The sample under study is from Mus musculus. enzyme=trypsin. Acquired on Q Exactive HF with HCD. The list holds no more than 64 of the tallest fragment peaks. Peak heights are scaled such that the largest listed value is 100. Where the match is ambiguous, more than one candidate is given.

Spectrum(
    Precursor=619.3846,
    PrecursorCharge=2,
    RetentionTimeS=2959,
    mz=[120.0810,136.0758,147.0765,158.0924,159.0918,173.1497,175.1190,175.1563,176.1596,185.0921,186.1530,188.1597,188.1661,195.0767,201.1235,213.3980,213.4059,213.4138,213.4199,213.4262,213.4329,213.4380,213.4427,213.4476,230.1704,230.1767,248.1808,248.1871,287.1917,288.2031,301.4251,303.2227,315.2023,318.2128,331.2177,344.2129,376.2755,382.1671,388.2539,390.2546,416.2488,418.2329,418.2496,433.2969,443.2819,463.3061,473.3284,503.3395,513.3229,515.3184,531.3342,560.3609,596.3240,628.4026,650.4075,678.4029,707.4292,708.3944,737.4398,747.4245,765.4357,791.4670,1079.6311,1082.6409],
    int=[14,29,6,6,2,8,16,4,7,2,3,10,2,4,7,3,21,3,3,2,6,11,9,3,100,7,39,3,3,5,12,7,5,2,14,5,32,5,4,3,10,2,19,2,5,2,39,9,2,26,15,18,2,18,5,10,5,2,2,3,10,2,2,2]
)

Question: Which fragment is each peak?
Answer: 120.0810 -> imm(F) | 230.1704 -> tag ion | 303.2227 -> a1 | 331.2177 -> b1 | 376.2755 -> y1 | 390.2546 -> a2 | 418.2496 -> b2 | 473.3284 -> y2 | 503.3395 -> a3 | 513.3229 -> b3-H2O | 531.3342 -> b3 | 560.3609 -> y3 | 650.4075 -> a4 | 678.4029 -> b4 | 707.4292 -> y4 | 737.4398 -> a5 | 747.4245 -> b5-H2O | 765.4357 -> b5

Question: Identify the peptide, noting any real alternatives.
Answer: [TMT6plex]-TSLFSPK[TMT6plex]
How sure: 99%
Lower-ranked matches: none

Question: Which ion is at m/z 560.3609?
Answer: That's y3 at m/z 560.3609, in other words the last 3 residues (SPK), charge 1+.

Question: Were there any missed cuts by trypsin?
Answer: There are none.

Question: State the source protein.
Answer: Nucleoporin NDC1 (Ndc1, Q8VCB1), residues 430 to 436.

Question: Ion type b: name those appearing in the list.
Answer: b1, b2, b3, b4 and b5.